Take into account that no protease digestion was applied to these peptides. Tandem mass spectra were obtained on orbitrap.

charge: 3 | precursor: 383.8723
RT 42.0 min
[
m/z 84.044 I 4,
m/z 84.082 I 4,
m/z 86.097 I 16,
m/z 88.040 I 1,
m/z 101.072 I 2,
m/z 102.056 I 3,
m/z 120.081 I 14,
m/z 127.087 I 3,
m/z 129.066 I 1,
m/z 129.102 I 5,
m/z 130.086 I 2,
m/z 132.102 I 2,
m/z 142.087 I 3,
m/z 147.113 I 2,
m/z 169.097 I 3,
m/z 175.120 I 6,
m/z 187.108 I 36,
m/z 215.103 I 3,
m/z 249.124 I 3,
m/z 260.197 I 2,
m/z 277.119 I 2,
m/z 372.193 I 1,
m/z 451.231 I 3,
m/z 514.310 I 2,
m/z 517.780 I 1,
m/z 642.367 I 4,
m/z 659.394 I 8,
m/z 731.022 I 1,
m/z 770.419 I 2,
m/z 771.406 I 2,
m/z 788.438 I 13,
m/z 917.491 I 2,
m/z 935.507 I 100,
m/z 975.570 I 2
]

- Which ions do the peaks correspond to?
  imm E-H2O: 84.044
a1: 88.040
imm Q: 101.072
imm E: 102.056
imm F: 120.081
y1: 175.120
a2: 187.108
b2: 215.103
int(FE-CO): 249.124
int(FE): 277.119
y4-NH3: 514.310
y5-NH3: 642.367
y5: 659.394
y6-NH3: 771.406
y6: 788.438
y7-H2O: 917.491
y7: 935.507

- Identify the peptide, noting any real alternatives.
  #1 DVFEQTRVR: 99%

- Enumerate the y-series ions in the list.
  y1, y5, y6 and y7.

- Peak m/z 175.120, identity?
  m/z 175.120 corresponds to y1, i.e. the last residue (R), charge 1+.

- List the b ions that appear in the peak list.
  b2.